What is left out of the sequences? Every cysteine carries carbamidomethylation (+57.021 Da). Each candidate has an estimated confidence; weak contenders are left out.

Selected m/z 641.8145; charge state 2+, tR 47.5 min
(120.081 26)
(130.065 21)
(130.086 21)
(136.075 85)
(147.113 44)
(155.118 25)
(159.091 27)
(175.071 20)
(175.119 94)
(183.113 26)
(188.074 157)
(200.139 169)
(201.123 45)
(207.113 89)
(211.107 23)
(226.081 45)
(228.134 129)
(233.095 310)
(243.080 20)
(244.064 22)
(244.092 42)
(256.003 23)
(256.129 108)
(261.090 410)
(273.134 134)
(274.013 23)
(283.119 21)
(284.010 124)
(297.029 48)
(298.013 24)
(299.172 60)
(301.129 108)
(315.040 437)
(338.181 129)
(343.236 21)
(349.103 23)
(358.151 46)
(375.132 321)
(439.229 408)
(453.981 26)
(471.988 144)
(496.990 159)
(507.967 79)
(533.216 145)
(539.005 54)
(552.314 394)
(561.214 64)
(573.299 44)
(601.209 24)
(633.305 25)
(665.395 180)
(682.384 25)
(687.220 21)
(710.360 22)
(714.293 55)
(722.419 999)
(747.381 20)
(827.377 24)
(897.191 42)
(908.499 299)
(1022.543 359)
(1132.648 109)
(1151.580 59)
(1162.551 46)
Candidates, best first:
1. MENWGLITYR, very strong, 99%
Chemical formula: C58H87N15O16S; Calculated mass: 1281.6176 Da; Intensity explained: 66%; Measured neutral mass: 1281.614 Da
Identified fragments:
ion	m/z
y6	722.419
b2	261.090
y3	439.229
y4	552.314
y8	1022.543
b3	375.132
a2	233.095
y7	908.499
y5	665.395
a4	533.216
internal NW-CO	273.134
y2	338.181
internal NW	301.129
y1	175.119
Imm-Y	136.075
b4	561.214
y9	1151.580
b6-NH3	714.293
internal NWG	358.151
internal EN-H2O	226.081
internal EN	244.092
Imm-W	159.091
precursor-NH3^2	633.305
b7-NH3	827.377
b5-NH3	601.209
b2-H2O	243.080

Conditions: Organism(s): Homo sapiens. Method used for fragmentation: HCD.